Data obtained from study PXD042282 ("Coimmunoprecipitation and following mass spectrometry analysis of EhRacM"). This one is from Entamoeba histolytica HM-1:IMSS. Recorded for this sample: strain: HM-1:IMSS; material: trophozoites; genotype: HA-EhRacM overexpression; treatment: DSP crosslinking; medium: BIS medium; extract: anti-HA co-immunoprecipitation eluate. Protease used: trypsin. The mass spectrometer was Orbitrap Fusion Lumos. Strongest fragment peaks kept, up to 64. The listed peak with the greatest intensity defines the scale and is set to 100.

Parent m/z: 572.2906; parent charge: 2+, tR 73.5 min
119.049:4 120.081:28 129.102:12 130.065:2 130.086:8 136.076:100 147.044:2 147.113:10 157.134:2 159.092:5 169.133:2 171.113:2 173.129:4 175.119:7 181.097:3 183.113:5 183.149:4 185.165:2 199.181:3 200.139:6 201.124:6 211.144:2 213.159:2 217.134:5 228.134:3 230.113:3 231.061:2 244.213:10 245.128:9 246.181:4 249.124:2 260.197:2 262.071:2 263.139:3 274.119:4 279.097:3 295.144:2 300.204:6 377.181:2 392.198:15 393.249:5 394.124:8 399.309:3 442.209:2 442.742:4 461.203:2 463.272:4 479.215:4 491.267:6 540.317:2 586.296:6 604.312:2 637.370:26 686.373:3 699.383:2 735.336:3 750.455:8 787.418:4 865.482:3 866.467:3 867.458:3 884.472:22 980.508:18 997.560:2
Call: YN(+0.98)DIPFFVK, 0.99
Modified residues: deamidation on N2
Precursor mass error: +1.6 ppm
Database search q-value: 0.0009
Source protein: Phosphoglucomutase (PGM, O15820)
Residues: 317-325
Species: Entamoeba histolytica
Residues whose order the peaks leave open: none
Interpreted peaks: y1 147.113, y2 246.181, y3 393.249, y4 540.317, y5 637.370, y6 750.455, y7 865.482, y8 980.508, b2 279.097, b3 394.124, y1-H2O 129.102, y1-NH3 130.086, b2-NH3 262.071, internal-IP-CO 183.149, internal-IP 211.144, internal-PF-CO 217.134, internal-N(+0.98)D 231.061, internal-PF 245.128, internal-FF 295.144, internal-PFF 392.198, internal-PFFV 491.267, immonium F 120.081, immonium Y 136.076